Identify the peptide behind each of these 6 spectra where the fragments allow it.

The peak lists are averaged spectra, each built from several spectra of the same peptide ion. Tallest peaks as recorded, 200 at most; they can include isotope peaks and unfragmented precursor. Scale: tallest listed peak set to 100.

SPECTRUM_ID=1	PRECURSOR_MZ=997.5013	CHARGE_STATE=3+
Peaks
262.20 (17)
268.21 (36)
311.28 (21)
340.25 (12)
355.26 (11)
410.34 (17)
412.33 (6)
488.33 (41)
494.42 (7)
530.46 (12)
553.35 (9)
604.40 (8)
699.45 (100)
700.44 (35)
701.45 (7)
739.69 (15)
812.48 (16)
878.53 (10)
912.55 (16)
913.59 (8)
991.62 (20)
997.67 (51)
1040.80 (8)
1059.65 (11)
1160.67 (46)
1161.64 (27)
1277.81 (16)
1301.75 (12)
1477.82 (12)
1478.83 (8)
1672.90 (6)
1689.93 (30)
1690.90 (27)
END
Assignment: PLGAVTTGSQFLEPDGLFPNHIPNPEDK, probability 0.90
Fragment assignments:
262.20 y2
268.21 b3
311.28 a4
410.34 a5
488.33 y4
530.46 b11 2+
699.45 y6
700.44 y6 13C
739.69 y13 2+
812.48 y7
912.55 b10
913.59 b10 13C
991.62 p-H2O 3+
1059.65 b11
1160.67 y10
1161.64 y10 13C
1301.75 b13
1477.82 y13
1478.83 y13 13C
1672.90 y15-NH3
1689.93 y15
1690.90 y15 13C

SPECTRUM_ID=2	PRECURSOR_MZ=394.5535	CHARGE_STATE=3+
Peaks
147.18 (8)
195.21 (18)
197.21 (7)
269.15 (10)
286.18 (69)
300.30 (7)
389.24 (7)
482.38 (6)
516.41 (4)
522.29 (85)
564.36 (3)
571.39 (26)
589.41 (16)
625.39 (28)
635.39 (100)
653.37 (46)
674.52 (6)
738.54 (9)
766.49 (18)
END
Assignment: M(ox)HPASLILGAR, probability 0.60
Fragment assignments:
286.18 y3-NH3
522.29 b5-H2O
625.39 y6-NH3 or a6
635.39 b6-H2O
653.37 b6
766.49 b7

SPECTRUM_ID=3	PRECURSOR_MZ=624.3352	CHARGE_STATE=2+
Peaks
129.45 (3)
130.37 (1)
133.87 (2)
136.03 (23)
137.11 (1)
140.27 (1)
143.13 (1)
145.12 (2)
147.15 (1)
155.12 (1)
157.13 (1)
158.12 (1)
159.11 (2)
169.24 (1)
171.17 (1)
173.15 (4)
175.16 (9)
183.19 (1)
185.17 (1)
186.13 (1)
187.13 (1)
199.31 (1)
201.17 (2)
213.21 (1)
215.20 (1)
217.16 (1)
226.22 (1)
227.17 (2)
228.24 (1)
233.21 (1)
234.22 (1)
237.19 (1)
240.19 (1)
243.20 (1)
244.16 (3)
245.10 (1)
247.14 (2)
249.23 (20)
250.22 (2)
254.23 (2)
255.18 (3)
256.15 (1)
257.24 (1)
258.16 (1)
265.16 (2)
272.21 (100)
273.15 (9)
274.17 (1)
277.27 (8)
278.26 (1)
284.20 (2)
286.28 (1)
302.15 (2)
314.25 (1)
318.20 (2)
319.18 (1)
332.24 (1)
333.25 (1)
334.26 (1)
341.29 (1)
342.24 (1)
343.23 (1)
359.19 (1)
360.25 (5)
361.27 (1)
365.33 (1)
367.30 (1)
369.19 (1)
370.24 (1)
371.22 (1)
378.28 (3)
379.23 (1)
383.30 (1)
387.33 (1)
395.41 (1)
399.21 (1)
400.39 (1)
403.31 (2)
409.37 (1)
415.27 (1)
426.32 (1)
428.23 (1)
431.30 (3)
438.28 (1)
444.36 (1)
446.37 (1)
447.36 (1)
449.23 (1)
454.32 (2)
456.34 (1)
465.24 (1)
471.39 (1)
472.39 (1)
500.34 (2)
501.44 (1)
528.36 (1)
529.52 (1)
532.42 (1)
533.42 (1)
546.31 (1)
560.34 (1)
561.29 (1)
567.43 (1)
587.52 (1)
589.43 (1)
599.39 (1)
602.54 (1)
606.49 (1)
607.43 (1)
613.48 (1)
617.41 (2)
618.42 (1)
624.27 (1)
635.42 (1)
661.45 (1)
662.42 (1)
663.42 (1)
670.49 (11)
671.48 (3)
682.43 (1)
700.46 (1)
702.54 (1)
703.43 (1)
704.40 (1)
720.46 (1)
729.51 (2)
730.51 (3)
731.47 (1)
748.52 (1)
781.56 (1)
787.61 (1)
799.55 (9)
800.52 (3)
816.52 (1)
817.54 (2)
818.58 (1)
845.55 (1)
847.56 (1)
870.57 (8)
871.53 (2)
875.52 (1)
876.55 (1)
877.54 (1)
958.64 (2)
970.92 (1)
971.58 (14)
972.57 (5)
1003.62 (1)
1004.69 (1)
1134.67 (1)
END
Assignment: LYTAEGILDPR, probability 0.99
Fragment assignments:
136.03 Imm-Y
175.16 y1
249.23 a2
254.23 y2-H2O
255.18 y2-NH3
272.21 y2
277.27 b2
360.25 b3-H2O
361.27 b3-H2O 13C
378.28 b3
379.23 b3 13C
431.30 b4-H2O
500.34 y4
501.44 y4 13C
617.41 b6-H2O
618.42 b6-H2O 13C
670.49 y6
671.48 y6 13C
730.51 b7-H2O
731.47 b7-H2O 13C
799.55 y7
800.52 y7 13C
870.57 y8
871.53 y8 13C
971.58 y9
972.57 y9 13C

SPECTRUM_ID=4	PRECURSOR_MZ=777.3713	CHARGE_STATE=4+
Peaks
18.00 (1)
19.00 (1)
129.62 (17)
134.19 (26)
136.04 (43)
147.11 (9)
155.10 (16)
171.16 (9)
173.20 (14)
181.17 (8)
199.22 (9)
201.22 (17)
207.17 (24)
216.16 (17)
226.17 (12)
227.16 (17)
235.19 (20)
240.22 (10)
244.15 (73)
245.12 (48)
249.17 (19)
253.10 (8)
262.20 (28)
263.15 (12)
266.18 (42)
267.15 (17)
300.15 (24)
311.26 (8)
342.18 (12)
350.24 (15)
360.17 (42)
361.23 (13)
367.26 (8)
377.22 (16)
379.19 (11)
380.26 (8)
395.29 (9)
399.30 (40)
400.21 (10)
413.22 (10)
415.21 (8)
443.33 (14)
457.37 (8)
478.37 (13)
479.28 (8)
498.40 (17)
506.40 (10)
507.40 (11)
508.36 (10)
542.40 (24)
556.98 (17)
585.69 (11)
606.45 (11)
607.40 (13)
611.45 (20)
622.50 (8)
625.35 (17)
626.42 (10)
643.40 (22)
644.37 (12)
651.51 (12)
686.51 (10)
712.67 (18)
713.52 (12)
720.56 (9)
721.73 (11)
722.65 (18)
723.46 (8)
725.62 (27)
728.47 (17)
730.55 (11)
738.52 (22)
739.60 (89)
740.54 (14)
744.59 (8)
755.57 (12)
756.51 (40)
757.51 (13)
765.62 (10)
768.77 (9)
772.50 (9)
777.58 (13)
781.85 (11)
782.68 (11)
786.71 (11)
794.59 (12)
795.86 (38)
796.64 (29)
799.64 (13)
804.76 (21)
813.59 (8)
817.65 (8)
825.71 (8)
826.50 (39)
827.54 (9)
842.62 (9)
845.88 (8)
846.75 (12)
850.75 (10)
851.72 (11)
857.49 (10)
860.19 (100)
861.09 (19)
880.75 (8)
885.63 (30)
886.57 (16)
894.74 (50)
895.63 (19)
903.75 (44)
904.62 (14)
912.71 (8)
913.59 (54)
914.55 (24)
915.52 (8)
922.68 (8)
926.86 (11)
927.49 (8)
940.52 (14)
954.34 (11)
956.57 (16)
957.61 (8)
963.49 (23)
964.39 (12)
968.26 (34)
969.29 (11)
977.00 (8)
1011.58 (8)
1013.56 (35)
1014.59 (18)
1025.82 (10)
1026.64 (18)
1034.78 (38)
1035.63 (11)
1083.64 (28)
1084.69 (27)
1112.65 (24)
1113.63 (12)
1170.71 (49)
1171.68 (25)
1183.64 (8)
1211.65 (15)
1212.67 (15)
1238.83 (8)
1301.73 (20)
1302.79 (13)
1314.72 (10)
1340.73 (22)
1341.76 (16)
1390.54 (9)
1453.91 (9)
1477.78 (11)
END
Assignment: LSQSDTPDLRDDLDAYMSGLSSQLVHDK, probability 0.99
Fragment assignments:
136.04 Imm-Y
147.11 y1
173.20 a2
201.22 b2
262.20 y2
266.18 b5 2+
311.26 b3-H2O
399.30 y3
400.21 y3 13C
457.37 y8 2+
498.40 y4
611.45 y5
739.60 y6
740.54 y6 13C
786.71 b14 2+
826.50 y7
827.54 y7 13C
894.74 b16-H2O 2+
903.75 b16 2+
913.59 y8
914.55 y8 13C
1026.64 y9
1083.64 y10
1170.71 y11
1171.68 y11 13C
1211.65 b11-NH3
1301.73 y12
1302.79 y12 13C
1453.91 y26 2+

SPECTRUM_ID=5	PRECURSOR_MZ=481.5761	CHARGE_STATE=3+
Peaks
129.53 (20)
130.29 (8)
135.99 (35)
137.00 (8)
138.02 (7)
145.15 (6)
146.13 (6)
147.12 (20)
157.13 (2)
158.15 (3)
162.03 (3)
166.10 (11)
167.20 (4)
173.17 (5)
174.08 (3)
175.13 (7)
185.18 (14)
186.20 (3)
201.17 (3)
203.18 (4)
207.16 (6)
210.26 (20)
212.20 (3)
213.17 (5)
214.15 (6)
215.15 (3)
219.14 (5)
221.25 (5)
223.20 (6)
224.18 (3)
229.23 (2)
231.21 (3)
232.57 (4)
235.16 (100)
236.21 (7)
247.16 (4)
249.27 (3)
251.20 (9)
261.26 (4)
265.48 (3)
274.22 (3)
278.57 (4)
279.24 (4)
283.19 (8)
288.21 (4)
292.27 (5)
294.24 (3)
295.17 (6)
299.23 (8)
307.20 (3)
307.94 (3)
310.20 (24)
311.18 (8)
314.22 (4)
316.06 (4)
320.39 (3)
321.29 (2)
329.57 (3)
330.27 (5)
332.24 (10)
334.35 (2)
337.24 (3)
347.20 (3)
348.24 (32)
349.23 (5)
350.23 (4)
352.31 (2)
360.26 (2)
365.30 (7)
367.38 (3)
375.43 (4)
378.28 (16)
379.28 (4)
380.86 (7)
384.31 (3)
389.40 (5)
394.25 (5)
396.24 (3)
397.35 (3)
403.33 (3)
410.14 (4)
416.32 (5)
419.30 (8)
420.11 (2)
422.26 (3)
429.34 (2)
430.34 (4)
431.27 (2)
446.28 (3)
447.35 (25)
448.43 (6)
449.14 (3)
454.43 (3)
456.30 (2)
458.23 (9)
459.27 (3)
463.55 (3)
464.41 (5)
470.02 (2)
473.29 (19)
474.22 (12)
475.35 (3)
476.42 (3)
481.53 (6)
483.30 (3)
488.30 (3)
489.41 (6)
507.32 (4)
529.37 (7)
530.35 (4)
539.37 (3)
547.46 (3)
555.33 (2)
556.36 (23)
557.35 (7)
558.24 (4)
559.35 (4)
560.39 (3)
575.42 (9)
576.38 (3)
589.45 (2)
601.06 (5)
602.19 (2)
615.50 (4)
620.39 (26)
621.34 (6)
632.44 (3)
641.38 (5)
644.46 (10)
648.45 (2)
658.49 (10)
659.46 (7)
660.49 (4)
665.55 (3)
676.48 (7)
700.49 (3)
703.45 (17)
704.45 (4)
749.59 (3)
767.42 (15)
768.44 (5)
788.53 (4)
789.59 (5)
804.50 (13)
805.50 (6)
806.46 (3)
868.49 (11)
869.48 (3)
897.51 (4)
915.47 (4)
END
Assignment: PHLVQTFM(ox)YYK, probability 0.99
Fragment assignments:
135.99 Imm-Y
147.12 y1
235.16 b2
310.20 y2
348.24 b3
447.35 b4
448.43 b4 13C
473.29 y3
575.42 b5
576.38 b5 13C
620.39 y4
621.34 y4 13C
676.48 b6
767.42 y5
768.44 y5 13C
868.49 y6
869.48 y6 13C

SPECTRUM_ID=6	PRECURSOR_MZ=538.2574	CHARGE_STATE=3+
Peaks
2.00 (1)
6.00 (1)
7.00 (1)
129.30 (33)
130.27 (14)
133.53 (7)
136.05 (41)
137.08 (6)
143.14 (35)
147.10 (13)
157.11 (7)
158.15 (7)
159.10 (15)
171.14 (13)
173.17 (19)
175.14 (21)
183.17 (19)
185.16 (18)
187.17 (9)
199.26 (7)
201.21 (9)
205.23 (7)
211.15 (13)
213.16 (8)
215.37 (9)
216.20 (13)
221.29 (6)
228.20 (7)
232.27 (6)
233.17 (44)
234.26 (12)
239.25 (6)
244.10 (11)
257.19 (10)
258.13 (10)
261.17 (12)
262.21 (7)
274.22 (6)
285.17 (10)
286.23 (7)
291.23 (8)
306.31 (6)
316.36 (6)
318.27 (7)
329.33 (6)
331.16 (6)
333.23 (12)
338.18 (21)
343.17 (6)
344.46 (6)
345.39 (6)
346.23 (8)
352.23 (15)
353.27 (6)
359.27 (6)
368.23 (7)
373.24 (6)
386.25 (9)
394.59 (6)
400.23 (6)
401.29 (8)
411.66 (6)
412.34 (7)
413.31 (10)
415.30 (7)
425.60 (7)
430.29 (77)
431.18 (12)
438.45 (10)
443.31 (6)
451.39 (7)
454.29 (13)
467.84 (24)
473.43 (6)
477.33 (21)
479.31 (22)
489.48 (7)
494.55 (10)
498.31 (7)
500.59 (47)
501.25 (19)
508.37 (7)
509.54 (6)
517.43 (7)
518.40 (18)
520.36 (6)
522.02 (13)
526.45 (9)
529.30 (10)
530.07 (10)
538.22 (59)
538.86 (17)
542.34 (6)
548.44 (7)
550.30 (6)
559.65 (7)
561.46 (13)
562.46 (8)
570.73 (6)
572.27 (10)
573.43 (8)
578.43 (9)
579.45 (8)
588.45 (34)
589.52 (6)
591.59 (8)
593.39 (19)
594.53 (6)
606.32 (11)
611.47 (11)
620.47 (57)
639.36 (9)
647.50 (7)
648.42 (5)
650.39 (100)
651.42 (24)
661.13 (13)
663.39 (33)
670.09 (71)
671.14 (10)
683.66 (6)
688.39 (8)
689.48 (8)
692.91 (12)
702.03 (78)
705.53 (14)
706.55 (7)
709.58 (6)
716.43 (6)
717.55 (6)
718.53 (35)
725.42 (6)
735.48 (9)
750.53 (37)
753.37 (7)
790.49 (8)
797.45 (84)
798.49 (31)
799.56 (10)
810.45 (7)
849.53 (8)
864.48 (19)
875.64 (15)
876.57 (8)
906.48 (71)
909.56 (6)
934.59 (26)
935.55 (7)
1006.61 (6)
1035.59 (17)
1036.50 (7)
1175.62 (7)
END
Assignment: LPYGM(ox)THFGYPTGR, probability 0.99
Fragment assignments:
136.05 Imm-Y
157.11 y1-H2O
175.14 y1
183.17 a2
211.15 b2
232.27 y2
333.23 y3
413.31 b4-H2O or y4-NH3
430.29 y4
467.84 y8 2+
500.59 y13 3+
518.40 y9 2+
578.43 b5
593.39 y5
594.53 y5 13C
620.47 y11 2+
650.39 y6
651.42 y6 13C
702.03 y12 2+
750.53 y13 2+
797.45 y7
798.49 y7 13C
934.59 y8
935.55 y8 13C
1035.59 y9
1036.50 y9 13C

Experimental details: The sample is from Zea mays. Fragmentation used: HCD. The fragment scans are low resolution (about ±0.5 m/z).